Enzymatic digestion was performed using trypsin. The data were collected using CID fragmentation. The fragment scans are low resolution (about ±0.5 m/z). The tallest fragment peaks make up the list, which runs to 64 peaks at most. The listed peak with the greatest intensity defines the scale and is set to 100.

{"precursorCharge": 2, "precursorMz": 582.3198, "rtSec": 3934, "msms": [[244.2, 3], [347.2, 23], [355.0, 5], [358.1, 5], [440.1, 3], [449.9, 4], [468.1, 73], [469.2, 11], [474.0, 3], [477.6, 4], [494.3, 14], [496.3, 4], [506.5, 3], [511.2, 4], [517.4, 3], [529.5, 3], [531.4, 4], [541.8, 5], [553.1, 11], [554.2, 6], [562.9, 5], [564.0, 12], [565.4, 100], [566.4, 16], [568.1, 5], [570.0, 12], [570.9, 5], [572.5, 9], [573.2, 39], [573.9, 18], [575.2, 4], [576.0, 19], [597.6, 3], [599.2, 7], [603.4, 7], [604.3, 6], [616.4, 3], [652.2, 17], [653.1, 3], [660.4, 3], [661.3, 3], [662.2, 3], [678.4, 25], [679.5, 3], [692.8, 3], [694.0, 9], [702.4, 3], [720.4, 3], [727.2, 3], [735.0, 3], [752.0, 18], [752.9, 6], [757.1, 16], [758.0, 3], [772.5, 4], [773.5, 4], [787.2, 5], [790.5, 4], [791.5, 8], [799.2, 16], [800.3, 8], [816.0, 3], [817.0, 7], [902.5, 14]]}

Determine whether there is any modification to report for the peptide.
No, none to report.

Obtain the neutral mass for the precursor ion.
Take the m/z, subtract 1.00728, multiply what remains by 2, and you get 1162.625 Da.

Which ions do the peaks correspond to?
y3 = 347.2, y4 = 494.3, y5 = 565.4, y6 = 678.4, y7 = 791.5, b2 = 244.2, y6-H2O = 660.4, y8-H2O = 902.5, b3-H2O = 355.0, b4-H2O = 468.1, prec-H2O(2+) = 573.2, y5 isotope = 566.4, y6 isotope = 679.5

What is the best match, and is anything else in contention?
ENELIAFSLK (confidence 0.99)

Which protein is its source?
Uncharacterized protein (SAMN02745229_02558, A0A1M5ZQ71, Butyrivibrio fibrisolvens), residues 414 to 423.

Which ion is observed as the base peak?
The peak at m/z 565.4 is y5: the last 5 residues (AFSLK), charge 1+.